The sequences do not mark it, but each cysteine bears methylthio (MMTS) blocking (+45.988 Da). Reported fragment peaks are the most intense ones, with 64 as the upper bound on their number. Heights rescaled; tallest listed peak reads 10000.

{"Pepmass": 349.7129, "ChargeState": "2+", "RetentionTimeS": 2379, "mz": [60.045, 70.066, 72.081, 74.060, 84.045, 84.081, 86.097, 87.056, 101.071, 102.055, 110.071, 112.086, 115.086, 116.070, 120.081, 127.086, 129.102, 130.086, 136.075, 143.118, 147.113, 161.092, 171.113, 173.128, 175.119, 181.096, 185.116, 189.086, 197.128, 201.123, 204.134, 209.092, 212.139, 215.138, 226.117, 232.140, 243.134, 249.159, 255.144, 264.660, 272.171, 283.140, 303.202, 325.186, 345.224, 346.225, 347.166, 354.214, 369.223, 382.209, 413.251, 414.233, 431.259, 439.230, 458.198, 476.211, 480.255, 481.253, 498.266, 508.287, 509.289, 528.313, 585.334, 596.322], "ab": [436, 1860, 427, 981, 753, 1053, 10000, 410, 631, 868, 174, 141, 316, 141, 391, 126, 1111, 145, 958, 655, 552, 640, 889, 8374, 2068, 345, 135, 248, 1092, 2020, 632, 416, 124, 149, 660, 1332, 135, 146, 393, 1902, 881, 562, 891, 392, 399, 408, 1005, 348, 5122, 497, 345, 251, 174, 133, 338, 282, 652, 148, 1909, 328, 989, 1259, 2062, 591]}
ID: LGPQVGK - very high
Elemental formula: C31H55N9O9
Monoisotopic mass: 697.4123 Da
Precursor mass error: -1.5 ppm
Intensity explained: 42%
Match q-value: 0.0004
Species: Saccharomyces cerevisiae
Neutral mass: 697.411 Da
Residues whose order the peaks leave open: none
Ion assignments:
mz,ion
147.113,y1
204.134,y2
303.202,y3
431.259,y4
528.313,y5
264.660,y5++
585.334,y6
171.113,b2
129.102,y1-H2O
130.086,y1-NH3
413.251,y4-H2O
414.233,y4-NH3
143.118,a2
283.140,int. GPQ
325.186,int. PQV
382.209,int. GPQV
70.066,imm(P)
72.081,imm(V)
84.045,imm(Q-NH3)
84.081,imm(K-NH3)
86.097,imm(L/I)
101.071,imm(Q)

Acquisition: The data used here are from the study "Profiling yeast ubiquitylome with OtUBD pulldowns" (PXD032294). The sample originates from Saccharomyces cerevisiae. The sample: material: whole cell lysate, affinity pulldown eluate; medium: YPD; time: mid-exponential phase. Digestion protease: trypsin. Analysis was carried out on Q Exactive.